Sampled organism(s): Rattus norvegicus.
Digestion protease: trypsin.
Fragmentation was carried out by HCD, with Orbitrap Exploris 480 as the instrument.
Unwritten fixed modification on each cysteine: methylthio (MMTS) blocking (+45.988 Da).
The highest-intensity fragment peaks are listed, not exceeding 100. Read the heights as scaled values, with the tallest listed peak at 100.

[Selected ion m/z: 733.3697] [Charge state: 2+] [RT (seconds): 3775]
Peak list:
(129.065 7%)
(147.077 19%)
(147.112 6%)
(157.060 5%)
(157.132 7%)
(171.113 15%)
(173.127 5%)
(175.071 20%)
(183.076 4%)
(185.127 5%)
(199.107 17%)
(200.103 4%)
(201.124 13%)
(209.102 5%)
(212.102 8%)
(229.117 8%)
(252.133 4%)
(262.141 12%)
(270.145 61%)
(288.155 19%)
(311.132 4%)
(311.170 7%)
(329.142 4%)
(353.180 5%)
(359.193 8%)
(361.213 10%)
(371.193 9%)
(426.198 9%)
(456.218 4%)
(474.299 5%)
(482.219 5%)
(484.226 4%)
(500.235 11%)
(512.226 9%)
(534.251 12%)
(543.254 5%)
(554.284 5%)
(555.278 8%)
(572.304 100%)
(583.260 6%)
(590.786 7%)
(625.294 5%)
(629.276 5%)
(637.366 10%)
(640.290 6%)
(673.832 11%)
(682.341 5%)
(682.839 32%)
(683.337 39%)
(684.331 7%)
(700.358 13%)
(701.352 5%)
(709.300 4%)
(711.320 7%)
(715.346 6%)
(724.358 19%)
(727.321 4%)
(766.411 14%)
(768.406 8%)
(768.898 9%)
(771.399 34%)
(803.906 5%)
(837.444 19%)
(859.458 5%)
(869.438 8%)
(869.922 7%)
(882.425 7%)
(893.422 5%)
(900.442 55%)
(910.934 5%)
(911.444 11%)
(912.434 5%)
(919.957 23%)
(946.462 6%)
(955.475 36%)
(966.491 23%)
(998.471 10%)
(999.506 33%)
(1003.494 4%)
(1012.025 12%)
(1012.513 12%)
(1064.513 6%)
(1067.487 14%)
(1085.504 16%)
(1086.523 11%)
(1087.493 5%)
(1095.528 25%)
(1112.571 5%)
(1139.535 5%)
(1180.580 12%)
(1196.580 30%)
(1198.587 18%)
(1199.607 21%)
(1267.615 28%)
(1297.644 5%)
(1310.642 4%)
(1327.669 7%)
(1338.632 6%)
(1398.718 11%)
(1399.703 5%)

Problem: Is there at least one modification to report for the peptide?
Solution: Modifications to report: none.

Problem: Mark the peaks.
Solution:
171.113 → a2
199.107 → b2
252.133 → b3-H2O
270.145 → b3
353.180 → b4-H2O
371.193 → b4
474.299 → y4
482.219 → b5-H2O
500.235 → b5
629.276 → b6
637.366 → y5
673.832 → y12-H2O 2+
682.839 → y12 2+
683.337 → y12 2+ iso1
724.358 → precursor-H2O 2+
766.411 → y6
837.444 → y7
966.491 → y8
1087.493 → b10-H2O
1095.528 → y9
1196.580 → y10
1267.615 → y11

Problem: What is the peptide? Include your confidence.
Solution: TPATEEAEYLVSR [90%]

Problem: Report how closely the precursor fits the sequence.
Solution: Calculated m/z 733.3621 implies an error of +10.4 ppm.

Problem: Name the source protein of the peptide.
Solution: 5-phosphohydroxy-L-lysine phospho-lyase (Phykpl, A0A8J8XD81), residues 379 to 391 (not unique: other genes encoding it, 1).